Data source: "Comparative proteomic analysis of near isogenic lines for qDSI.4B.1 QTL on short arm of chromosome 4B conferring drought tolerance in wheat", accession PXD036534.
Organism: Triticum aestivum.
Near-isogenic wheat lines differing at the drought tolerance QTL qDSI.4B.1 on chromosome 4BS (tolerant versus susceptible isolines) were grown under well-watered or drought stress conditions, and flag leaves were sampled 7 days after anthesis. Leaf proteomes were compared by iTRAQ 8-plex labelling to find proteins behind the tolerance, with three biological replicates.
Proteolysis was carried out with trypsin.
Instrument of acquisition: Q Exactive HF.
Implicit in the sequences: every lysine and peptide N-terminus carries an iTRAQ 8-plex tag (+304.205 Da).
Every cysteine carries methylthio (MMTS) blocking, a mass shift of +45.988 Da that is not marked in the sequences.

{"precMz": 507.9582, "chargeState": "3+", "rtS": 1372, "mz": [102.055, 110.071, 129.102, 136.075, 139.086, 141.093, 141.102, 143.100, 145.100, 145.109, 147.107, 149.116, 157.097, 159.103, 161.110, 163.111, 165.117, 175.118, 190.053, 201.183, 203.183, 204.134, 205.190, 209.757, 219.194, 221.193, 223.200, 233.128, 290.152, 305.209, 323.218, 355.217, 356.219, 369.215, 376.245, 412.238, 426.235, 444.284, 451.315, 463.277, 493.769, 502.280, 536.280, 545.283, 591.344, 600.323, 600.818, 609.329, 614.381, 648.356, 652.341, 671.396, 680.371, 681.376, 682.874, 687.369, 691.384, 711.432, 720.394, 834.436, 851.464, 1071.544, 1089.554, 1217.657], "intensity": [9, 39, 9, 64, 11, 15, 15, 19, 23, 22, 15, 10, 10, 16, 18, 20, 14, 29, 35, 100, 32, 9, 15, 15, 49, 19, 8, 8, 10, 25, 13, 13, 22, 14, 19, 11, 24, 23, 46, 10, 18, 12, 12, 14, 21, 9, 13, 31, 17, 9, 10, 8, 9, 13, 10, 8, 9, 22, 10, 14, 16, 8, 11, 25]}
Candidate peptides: {"RFENYGK": "moderate"}
Observed mass: 1520.853 Da
Explained peaks: 102.055 immonium E | 136.075 immonium Y | 305.209 intact tag | 369.215 b3^2 | 426.235 b4^2 | 451.315 y1 | 502.280 prec-NH3^3 | 536.280 b6^2 | 671.396 y3 | 720.394 b3-NH3 | 834.436 b4-NH3 | 851.464 b4 | 1071.544 b6